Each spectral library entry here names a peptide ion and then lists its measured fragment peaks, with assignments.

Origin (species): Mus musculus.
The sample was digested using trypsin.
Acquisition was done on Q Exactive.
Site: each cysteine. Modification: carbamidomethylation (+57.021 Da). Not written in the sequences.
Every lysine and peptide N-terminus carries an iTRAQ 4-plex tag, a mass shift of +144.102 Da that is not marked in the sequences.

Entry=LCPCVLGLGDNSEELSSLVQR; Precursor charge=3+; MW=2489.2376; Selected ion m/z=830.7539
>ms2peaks
689.394/100 "y6";
774.376/99 "b5";
675.308/93 "b4";
418.224/90 "b2";
175.119/84 "y1";
944.482/63 "b7";
802.478/62 "y7";
931.521/55 "y8";
887.460/49 "b6";
746.381/42 "a5";
602.362/42 "y5";
584.299/37;
288.203/36;
402.245/33 "y3";
1060.563/30 "y9";
1227.687/29;
683.366/27;
303.177/27 "y2";
286.151/25 "y2-17";
647.314/23 "a4";
1147.596/23 "y10";
145.109/22 "tag ion";
1079.612/21;
1226.681/21;
515.329/20 "y4";
1514.829/19;
333.189/18;
270.144/16;
266.655/16;
906.430/15;
1433.688/15 "y13";
159.091/15;
258.193/14 "b1";
357.158/14 "internal PCV";
143.118/14 "internal LG-28";
1288.761/14;
228.134/14 "internal VQ";
1057.567/13 "b8";
120.081/13;
1078.612/13;
390.229/13 "a2";
171.113/12 "internal LG";
258.091/12 "internal CP";
211.144/12;
913.511/12 "y8-18";
1261.639/12 "y11";
158.092/12 "y1-17";
217.082/11 "internal SE";
532.305/11;
259.152/11;
693.300/11;
616.372/11;
136.076/11;
432.257/10;
813.500/10;
292.652/10;
110.071/10;
859.466/10 "a6";
405.266/10;
232.140/10;
202.082/10 "internal NS";
311.216/9;
404.262/9;
385.219/9 "y3-17"
//
Assignment confidence: 99%